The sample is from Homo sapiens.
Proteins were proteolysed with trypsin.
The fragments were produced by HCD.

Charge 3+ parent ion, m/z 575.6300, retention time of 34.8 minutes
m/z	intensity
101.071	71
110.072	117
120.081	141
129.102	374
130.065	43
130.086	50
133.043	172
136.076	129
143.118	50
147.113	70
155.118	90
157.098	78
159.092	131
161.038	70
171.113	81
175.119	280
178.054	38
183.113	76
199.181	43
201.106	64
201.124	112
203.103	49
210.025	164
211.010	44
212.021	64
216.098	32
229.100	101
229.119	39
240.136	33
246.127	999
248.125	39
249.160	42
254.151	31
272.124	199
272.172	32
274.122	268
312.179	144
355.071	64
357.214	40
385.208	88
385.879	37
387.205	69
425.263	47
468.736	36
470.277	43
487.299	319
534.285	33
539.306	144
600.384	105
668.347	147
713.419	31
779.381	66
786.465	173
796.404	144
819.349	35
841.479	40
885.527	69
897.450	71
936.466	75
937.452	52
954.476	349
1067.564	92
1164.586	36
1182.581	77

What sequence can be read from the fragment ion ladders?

Converting the precursor at m/z 575.6300 (3+) to neutral mass gives 1723.868 Da.

From the C-terminus, the y series, with water plus one proton (19.018) as its origin:
y1 175.119: +156.101 = R
y2 312.179: +137.060 = H
y3 425.263: +113.084 = L/I
y4 539.306: +114.043 = N
y5 668.347: +129.041 = E
y6 796.404: +128.057 = Q
y7 897.450: +101.046 = T
y8 954.476: +57.026 = G
y9 1067.564: +113.088 = L/I
y10 1182.581: +115.017 = D
MH+ - last y ion: 542.29 = a gap, not read here

b ladder, starting at 1.007 for a proton, read from the N-terminus:
b2 274.122: +273.115 = a gap (could be C(+57.02) + L/I, or S + W, in either order)
b3 387.205: +113.083 = L/I

Joining the ladders at b 387.205 and y 1182.581: 156.10 = a gap (could be R, or G + V, in either order)

Sequence with mass gaps: [273.115 Da]L[156.10 Da]DLGTQENLHR. L = Leu or Ile.

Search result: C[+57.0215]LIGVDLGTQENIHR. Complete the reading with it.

273.115 = C[+57.0215]L (calculated 273.115)
156.10 = GV (calculated 156.090)
Peptide mass: 1723.868 Da (calculated).

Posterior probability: 0.99
Marked peaks:
246.127 → a2
129.102 → internal GV-CO
954.476 → y8
175.119 → y1
274.122 → b2
272.124 → internal GVD
133.043 → a1
668.347 → y5
796.404 → y6
539.306 → y4
312.179 → y2
110.072 → H immonium
201.124 → internal DL-CO
1067.564 → y9
385.208 → internal IGVD
171.113 → internal IG
157.098 → internal GV
1182.581 → y10
936.466 → y8-H2O
897.450 → y7
101.071 → Q immonium
387.205 → b3
779.381 → y6-NH3
937.452 → y8-NH3
143.118 → internal IG-CO
425.263 → y3
229.119 → internal DL
1164.586 → y10-H2O
468.736 → y8-H2O 2+
534.285 → y9 2+